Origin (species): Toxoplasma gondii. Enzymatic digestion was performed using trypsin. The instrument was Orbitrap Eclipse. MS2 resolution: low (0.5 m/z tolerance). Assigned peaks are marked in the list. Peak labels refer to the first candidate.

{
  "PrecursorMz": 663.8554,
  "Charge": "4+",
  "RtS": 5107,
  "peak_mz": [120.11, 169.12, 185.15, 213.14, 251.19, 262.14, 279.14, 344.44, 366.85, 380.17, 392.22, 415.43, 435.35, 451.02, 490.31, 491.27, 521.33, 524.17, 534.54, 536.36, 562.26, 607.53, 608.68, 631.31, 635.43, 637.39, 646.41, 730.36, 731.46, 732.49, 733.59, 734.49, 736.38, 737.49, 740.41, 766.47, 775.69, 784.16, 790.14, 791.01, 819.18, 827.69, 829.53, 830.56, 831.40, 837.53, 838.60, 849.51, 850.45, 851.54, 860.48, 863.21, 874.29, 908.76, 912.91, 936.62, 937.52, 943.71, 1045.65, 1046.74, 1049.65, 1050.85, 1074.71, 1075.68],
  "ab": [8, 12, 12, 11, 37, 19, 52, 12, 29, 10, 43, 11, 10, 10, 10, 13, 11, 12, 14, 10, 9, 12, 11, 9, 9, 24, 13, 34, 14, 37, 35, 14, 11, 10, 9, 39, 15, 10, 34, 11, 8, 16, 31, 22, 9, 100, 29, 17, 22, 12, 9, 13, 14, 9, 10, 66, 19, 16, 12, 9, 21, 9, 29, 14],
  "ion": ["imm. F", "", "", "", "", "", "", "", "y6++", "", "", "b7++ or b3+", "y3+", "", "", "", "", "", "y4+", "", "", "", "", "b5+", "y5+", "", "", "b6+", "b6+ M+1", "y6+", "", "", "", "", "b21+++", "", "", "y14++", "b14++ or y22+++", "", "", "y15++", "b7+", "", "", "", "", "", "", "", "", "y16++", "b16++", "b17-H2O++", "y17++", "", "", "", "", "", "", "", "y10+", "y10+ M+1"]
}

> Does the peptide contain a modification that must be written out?
No reportable modification.

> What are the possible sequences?
EREESVVVASLEHLPASSPTVLFR (confidence 0.99)

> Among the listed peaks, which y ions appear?
y3, y4, y5, y6, y10, y14, y15, y16 and y17.

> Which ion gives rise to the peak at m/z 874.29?
m/z: 874.29 | Ion: b16++ | Description: the first 16 residues (EREESVVVASLEHLPA), charge 2+